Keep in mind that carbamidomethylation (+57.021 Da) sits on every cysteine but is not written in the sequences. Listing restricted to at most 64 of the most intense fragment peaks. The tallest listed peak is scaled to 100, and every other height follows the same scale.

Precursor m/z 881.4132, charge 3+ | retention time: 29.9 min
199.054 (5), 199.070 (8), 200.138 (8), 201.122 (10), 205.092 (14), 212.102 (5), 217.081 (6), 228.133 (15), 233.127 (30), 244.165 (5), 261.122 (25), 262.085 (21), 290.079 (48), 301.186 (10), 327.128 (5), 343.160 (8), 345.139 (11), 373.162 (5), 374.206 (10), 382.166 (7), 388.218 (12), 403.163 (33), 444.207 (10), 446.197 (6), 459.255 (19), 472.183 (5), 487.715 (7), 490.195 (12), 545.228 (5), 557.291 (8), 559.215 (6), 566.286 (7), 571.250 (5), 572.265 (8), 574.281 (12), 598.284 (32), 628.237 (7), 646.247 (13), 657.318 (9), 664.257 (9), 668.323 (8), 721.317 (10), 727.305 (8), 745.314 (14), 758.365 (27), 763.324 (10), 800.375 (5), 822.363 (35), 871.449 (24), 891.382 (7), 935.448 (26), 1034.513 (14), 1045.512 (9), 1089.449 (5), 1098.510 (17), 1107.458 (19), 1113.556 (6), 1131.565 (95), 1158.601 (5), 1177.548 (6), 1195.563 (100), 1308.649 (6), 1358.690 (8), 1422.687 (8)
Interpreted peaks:
244.165	y_2 +PK
301.186	y_3 +G
388.218	y_4 +S
459.255	y_5 +A
574.281	y_6 +D
721.317	y_7 +M(ox)
822.363	y_8 +T
935.448	y_9 +L
1098.510	y_10 +Y
1195.563	y_11 +P
598.284	y_11^2
1308.649	y_12 +L
1422.687	y_13 +N
290.079	b_2 +CE
403.163	b_3 +L
490.195	b_4 +S
664.257	b_6 +SS
763.324	b_7 +V
891.382	b_8 +Q
1107.458	b_10 +TD
657.318	y_7-CH4SO
758.365	y_8-CH4SO
871.449	y_9-CH4SO
1034.513	y_10-CH4SO
1131.565	y_11-CH4SO
1177.548	y_11-H2O
566.286	y_11-CH4SO^2
1358.690	y_13-CH4SO
472.183	b_4-H2O
559.215	b_5-H2O
646.247	b_6-H2O
745.314	b_7-H2O
1089.449	b_10-H2O
262.085	a_2
199.070	internal TD-H2O
200.138	internal VQ-CO
201.122	internal LS
217.081	internal TD
228.133	internal VQ
233.127	internal PY-CO
261.122	internal PY
327.128	internal QTD-H2O
343.160	internal DIN
345.139	internal QTD
374.206	internal LPY
444.207	internal VQTD
Leading candidate: CELSSSVQTDINLPYLTM(ox)DASGPK - very strong, 99%
Modified residues: oxidation on M18 | Calculated mass: 2641.2251 Da | Precursor error: -2.8 ppm | Backbone bonds with an ion: 19 of 23 | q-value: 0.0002 | Protein's organism: Mus musculus | Order not shown by the fragments: C1-E2, T9-D10, P23-K24

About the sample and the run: Organism of origin: Mus musculus. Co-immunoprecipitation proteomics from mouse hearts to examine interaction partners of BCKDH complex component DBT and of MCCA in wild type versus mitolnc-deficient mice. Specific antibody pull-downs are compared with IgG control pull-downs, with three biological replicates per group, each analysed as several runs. Sample conditions: genotype: wild type; treatment: anti-DBT antibody pull-down. The sample was digested using trypsin. The mass spectrometer used was Q Exactive, with HCD as the fragmentation method.